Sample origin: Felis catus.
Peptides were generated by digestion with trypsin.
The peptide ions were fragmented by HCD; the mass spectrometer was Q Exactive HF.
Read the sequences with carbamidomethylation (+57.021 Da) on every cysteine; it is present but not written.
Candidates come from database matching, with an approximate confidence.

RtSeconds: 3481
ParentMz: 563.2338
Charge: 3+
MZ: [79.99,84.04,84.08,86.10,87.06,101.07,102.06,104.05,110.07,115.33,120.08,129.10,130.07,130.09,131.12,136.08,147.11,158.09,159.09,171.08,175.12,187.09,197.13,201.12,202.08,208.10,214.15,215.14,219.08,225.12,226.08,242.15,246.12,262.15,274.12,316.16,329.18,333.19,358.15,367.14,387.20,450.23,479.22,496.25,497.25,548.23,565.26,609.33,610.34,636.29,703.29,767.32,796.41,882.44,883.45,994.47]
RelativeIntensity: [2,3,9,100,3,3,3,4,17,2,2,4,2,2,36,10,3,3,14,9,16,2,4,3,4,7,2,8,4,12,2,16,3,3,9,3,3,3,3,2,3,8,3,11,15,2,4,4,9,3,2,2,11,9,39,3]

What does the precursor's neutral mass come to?
Applying (m/z − 1.00728) × 3 yields 1686.680 Da.

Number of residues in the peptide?
15 residues in total.

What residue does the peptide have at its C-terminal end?
Arginine [R].

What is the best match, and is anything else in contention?
1. DMGYHVSMMADSTSR | 0.99

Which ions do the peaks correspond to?
104.05,imm(M)
110.07,imm(H)
136.08,imm(Y)
158.09,y1-NH3
175.12,y1
219.08,a2
262.15,y2
450.23,y4
548.23,y5-NH3
565.26,y5
636.29,y6
703.29,b6
Another precursor seems to contribute: LQSWLYASR (2+, m/z 562.30): b2 242.15, b3 329.18, y3 333.19, y4 496.25, y5 609.33, y7 882.44